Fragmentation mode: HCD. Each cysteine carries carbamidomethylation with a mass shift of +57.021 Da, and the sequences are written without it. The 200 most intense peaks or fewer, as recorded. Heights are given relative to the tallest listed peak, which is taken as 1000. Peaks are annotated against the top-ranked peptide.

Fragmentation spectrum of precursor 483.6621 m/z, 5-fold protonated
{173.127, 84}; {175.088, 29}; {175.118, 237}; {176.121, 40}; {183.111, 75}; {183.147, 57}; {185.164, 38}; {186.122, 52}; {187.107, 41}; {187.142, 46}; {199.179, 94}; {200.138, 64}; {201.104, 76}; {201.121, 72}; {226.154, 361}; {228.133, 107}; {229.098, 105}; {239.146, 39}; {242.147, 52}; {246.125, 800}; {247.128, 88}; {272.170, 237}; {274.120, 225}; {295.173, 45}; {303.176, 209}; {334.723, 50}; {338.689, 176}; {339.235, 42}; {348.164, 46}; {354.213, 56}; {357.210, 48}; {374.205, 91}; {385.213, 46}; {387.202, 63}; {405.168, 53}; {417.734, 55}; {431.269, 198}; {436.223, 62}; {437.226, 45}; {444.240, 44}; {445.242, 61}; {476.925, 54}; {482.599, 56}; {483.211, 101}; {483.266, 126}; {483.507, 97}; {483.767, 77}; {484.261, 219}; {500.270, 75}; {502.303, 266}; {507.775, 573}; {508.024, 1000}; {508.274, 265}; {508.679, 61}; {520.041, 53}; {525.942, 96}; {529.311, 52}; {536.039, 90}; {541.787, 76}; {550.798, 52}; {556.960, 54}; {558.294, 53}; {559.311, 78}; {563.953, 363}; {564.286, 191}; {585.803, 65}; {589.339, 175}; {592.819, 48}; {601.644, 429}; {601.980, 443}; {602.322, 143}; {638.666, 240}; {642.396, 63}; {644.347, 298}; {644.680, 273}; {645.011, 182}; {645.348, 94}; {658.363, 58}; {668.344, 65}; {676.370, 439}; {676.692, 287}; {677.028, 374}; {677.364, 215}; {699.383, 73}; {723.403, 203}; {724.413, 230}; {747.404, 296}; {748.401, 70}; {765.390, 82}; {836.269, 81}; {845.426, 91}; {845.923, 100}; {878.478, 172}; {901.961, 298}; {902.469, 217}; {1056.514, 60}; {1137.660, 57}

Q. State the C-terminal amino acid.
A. Arginine (R).

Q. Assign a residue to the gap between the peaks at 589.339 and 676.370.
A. Difference 87.031, in line with serine (S) (residue mass 87.032).

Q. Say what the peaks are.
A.
mz,ion
175.118,y1+ +R
303.176,y2+ +Q
431.269,y3+ +K
502.303,y4+ +A
589.339,y5+ +S
295.173,y5++
676.370,y6+ +S
338.689,y6++
747.404,y7+ +A
374.205,y7++
723.403,y13++
845.426,y15++ +DE
563.953,y15+++
901.961,y16++ +L
601.644,y16+++
644.347,y17+++ +K
676.692,y18+++ +P
274.120,b2+ +CL
387.202,b3+ +L
541.787,b9++
658.363,y6-H2O+
354.213,b6-H2O++
668.344,b11-H2O++
246.125,a2+
186.122,internal GK
200.138,internal KA
226.154,internal PK
339.235,internal LPK
357.210,internal KLD
176.121,y1+ M+1
247.128,a2+ M+1
564.286,y15+++ M+1
601.980,y16+++ M+1
644.680,y17+++ M+1
645.011,y17+++ M+2
645.348,y17+++ M+3
677.028,y18+++ M+1
677.364,y18+++ M+2
748.401,y7+ M+1
845.923,y15++ M+1
902.469,y16++ M+1

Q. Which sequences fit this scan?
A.
1. CLLPKLDELRDEGKASSAKQR 0.99

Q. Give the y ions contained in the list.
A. y1, y2, y3, y4, y5, y6, y7, y13, y15, y16, y17 and y18.